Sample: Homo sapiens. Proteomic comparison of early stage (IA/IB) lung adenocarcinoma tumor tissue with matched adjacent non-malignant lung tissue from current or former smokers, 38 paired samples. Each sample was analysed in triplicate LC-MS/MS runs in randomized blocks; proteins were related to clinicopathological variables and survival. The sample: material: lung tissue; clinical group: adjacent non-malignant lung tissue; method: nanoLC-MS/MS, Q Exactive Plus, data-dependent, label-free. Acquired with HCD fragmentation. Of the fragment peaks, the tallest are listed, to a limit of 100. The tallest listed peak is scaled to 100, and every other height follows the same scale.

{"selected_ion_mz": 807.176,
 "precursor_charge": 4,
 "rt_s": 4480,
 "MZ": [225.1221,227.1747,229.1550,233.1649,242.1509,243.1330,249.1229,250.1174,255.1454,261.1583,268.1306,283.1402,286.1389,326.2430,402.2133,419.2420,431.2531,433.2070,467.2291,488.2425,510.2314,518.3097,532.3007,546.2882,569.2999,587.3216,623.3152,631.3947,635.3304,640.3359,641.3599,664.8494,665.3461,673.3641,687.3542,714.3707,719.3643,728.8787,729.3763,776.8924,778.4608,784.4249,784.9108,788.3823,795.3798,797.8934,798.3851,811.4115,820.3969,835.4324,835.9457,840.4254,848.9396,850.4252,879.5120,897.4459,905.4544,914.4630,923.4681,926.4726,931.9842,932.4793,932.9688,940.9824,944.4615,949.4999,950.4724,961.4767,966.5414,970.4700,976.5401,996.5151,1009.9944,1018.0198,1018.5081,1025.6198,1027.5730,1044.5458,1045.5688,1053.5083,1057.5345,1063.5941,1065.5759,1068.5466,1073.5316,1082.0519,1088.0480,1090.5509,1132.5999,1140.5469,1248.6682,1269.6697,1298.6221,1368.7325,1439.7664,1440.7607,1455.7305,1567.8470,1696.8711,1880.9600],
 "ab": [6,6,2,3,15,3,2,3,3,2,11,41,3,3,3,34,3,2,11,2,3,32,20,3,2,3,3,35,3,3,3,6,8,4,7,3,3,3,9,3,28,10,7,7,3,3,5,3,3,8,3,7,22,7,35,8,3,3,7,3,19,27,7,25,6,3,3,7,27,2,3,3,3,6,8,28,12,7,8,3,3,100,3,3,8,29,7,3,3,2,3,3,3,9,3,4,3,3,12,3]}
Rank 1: LQGNNIILEHHVAQEPSPGQPSTFIVPFR 99%
PTMs: none
Share of listed intensity explained: 73%
Protein match: Basement membrane-specific heparan sulfate proteoglycan core protein (HSPG2, P98160)
Position in protein: 1032-1060
Organism: Homo sapiens
Order taken from the database: L1-Q2, G3-I6, I7-H10, P16-S17, P27-R29
Fragment ions: 225.1221 -> b2-17, 227.1747 -> internal II, 233.1649 -> internal FI-28, 242.1509 -> b2, 243.1330 -> internal LE, 249.1229 -> internal TF, 261.1583 -> internal FI, 268.1306 -> internal PST-18, 283.1402 -> internal PGQ, 286.1389 -> internal PST, 402.2133 -> y3-17, 419.2420 -> y3, 431.2531 -> y7-18^2+, 433.2070 -> internal PSTF, 510.2314 -> b5-17, 518.3097 -> y4, 532.3007 -> y9^2+, 546.2882 -> internal PSTFI, 587.3216 -> y10-18^2+, 623.3152 -> b6-17, 631.3947 -> y5, 635.3304 -> b11^2+, 640.3359 -> b6, 664.8494 -> y12-17^2+, 665.3461 -> y12-17^2+ 13C, 673.3641 -> y12^2+, 778.4608 -> y6, 784.4249 -> b14^2+, 840.4254 -> b15-17^2+, 848.9396 -> b15^2+, 879.5120 -> y7, 931.9842 -> b17-18^2+, 932.4793 -> b17-17^2+, 940.9824 -> b17^2+, 949.4999 -> y8-17, 966.5414 -> y8, 1018.0198 -> b19^2+, 1045.5688 -> y9-18, 1063.5941 -> y9, 1073.5316 -> b20-17^2+, 1082.0519 -> b20^2+, 1132.5999 -> b10, 1248.6682 -> y11, 1269.6697 -> b11, 1368.7325 -> b12, 1439.7664 -> b13, 1440.7607 -> b13 13C, 1455.7305 -> y26-17^2+, 1567.8470 -> b14, 1696.8711 -> b15, 1880.9600 -> b17